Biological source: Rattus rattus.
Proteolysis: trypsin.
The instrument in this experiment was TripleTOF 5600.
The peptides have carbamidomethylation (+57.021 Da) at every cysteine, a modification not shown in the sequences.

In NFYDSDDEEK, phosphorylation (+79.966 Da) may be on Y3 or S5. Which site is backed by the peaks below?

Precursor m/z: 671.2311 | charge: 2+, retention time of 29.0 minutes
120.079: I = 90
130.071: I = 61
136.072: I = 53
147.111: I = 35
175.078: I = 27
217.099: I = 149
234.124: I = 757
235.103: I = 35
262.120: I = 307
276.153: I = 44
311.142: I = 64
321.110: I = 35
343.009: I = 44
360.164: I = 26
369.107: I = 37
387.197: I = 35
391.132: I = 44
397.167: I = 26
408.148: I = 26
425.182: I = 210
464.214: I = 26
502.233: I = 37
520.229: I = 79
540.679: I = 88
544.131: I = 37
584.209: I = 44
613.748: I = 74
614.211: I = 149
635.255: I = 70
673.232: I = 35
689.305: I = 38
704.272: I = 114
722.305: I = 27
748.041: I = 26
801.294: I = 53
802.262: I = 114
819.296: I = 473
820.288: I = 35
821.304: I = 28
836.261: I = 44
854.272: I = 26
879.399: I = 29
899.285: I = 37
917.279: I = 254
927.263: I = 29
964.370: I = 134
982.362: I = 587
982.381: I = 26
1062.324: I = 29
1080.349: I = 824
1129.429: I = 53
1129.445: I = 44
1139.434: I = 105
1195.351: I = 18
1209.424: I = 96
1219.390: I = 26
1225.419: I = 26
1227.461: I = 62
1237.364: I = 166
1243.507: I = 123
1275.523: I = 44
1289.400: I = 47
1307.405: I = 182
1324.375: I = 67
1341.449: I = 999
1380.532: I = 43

Modification site S5, peptide NFYDS[Phospho]DDEEK. The modification must be on S5, not on Y3, to fit b3 at 425.182, y6 at 802.262 and y7 at 917.279.

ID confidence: 99%
Peaks accounted for: {"120.079": "imm F", "147.111": "y1", "234.124": "a2", "262.120": "b2", "276.153": "y2", "311.142": "int FY", "408.148": "b3-17", "425.182": "b3", "520.229": "y4", "540.679": "y8^2", "614.211": "y9^2", "635.255": "y5", "704.272": "y6-98", "802.262": "y6", "819.296": "y7-98", "917.279": "y7", "982.362": "y8-98", "1062.324": "y8-18", "1080.349": "y8", "1129.429": "y9-98", "1195.351": "b9", "1341.449": "prec"}